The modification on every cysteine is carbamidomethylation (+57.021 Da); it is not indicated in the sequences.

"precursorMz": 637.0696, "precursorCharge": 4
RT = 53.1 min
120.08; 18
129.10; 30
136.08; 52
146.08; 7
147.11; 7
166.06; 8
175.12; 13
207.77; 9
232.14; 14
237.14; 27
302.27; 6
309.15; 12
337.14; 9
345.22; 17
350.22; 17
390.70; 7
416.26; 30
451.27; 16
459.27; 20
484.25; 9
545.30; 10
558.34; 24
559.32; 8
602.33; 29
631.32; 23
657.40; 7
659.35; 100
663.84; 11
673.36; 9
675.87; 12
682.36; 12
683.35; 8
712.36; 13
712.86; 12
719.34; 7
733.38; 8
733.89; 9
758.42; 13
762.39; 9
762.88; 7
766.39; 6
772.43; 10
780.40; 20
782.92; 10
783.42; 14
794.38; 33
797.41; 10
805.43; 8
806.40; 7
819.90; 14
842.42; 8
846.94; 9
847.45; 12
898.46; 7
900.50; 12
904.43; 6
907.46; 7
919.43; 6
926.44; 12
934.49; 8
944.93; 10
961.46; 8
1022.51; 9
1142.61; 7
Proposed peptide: TRPEFYLN(+0.98)SYMNKQDVVNAVR (fairly confident, 85%); alternatively TRPEFYLNSYMN(+0.98)KQDVVNAVR (doubtful, 10%)
Modified residues: deamidation on N8; Calculated monoisotopic mass: 2544.2431 Da; Error: +2.4 ppm; Bond coverage: 13 of 20; Protein: Collagen alpha-3(VI) chain (COL6A3, P12111); Organism: Homo sapiens; Measured neutral mass: 2544.249 Da; Order taken from the database: T1-E4, S9-M11, N12-K13, A19-V20
Peak annotations for the first candidate: 175.12 y1, 345.22 y3, 459.27 y4, 558.34 y5, 657.40 y6, 772.43 y7, 900.50 y8, 1142.61 y10, 762.39 y13^2+, 819.90 y14^2+, 484.25 b4, 631.32 b5, 794.38 b6, 907.46 b7, 1022.51 b8, 944.93 b15^2+, 766.39 a6, 120.08 imm F, 136.08 imm Y

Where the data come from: The sample was prepared from Homo sapiens. Sample conditions: material: sural nerve. The protein sample was treated with trypsin for digestion. MS/MS on Q Exactive HF, fragmentation by HCD.